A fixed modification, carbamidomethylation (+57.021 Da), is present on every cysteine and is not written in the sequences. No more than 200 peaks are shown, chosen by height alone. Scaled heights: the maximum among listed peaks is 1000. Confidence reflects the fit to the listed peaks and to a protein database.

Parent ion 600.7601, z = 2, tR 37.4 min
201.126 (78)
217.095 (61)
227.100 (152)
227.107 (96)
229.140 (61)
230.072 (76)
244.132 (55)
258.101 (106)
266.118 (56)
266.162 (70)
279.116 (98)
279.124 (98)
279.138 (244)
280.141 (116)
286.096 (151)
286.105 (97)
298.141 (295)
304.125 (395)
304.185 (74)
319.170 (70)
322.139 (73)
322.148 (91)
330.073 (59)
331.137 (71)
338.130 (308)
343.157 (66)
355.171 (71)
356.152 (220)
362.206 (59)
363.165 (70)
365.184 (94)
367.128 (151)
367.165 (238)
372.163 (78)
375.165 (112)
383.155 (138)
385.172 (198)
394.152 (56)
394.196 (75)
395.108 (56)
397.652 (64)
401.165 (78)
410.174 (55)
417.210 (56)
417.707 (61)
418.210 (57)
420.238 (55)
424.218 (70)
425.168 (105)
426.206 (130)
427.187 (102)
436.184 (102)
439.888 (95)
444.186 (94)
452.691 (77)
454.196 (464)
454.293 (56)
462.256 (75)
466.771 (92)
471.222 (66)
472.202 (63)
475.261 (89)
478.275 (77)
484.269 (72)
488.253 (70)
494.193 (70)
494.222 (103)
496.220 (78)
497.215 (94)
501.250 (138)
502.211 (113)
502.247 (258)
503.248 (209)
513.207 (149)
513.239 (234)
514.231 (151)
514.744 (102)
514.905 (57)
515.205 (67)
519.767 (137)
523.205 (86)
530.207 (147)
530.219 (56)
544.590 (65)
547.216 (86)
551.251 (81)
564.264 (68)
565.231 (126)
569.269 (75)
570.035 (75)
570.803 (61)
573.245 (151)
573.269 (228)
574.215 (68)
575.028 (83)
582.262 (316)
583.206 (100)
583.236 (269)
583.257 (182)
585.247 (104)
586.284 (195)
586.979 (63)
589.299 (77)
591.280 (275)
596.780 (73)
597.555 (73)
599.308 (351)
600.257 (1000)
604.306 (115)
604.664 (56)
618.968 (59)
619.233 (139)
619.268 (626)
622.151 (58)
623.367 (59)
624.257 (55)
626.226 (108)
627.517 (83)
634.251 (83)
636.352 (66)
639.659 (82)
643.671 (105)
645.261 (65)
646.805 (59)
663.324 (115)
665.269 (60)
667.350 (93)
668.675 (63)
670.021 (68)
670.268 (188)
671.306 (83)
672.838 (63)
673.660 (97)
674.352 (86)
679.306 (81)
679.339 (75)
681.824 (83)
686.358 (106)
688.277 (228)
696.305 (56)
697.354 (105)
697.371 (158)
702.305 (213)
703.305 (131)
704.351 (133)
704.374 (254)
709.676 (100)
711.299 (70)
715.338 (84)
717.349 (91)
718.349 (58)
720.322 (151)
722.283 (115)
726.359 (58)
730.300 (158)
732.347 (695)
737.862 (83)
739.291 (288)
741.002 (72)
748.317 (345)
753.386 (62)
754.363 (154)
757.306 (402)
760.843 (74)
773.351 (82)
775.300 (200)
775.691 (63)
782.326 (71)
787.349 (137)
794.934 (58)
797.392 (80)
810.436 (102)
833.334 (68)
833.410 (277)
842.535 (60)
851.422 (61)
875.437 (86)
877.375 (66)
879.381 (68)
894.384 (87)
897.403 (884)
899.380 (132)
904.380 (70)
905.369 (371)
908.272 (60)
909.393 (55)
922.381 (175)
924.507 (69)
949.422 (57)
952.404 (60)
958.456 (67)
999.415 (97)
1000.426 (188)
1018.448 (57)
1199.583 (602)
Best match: SSEPEASSFIM(+15.99) - very high, 99%
PTMs: oxidation on M11
Error: +3.4 ppm
Share of listed intensity explained: 21%
Specificity: one end was not made by the enzyme
Residues the ladder does not order: S1-E3, A6-S7, I10-M11
Identified fragments: [(279.138, "y2"), (286.105, "b3-H2O"), (298.141, "PEA internal"), (322.139, "SSF internal"), (362.206, "y3-CH4SO"), (383.155, "b4-H2O"), (385.172, "PEAS internal"), (401.165, "b4"), (426.206, "y3"), (472.202, "PEASS internal"), (502.211, "a5"), (513.239, "y4"), (530.207, "b5"), (582.262, "y5-H2O"), (583.236, "b6-H2O"), (619.268, "PEASSF internal"), (670.268, "b7-H2O"), (671.306, "y6"), (688.277, "b7"), (757.306, "b8-H2O"), (775.300, "b8"), (879.381, "y8-H2O"), (894.384, "a9"), (897.403, "y8"), (904.380, "b9-H2O"), (922.381, "b9")]

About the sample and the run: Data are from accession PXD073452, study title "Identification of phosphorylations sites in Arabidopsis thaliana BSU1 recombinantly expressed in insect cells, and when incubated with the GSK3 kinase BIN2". Origin (species): Arabidopsis thaliana. The digest was prepared with chymotrypsin.